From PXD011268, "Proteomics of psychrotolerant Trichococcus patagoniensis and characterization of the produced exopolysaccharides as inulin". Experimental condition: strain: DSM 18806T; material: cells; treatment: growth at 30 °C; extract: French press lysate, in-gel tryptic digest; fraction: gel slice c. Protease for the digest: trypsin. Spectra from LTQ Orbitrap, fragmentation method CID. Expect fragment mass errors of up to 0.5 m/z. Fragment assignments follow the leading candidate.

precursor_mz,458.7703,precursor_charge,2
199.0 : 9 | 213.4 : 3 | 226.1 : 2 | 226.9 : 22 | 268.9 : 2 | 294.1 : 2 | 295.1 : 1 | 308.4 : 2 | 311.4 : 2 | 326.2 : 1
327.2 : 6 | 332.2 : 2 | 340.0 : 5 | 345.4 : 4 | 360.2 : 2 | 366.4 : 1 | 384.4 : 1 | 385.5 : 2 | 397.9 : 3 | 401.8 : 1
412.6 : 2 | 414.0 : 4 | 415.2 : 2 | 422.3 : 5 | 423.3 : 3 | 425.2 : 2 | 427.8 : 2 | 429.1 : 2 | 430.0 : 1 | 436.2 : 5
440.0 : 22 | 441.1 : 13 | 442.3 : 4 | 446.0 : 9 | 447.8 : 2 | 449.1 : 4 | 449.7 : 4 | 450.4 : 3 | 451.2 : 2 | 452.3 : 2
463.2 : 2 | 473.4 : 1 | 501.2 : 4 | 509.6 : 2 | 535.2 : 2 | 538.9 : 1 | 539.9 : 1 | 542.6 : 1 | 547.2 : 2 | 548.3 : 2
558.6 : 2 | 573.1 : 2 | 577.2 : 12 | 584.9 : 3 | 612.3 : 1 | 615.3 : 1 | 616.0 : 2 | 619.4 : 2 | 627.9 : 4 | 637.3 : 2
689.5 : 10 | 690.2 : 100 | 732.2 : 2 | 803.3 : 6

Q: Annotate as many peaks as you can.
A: 690.2 -> y6, 226.9 -> b2, 577.2 -> y5, 446.0 -> y4-NH3, 199.0 -> a2, 803.3 -> y7, 436.2 -> b4-H2O, 340.0 -> b3, 449.7 -> parent-H2O++, 463.2 -> y4

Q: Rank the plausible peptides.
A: LLLNMNAK
Certainty: 95%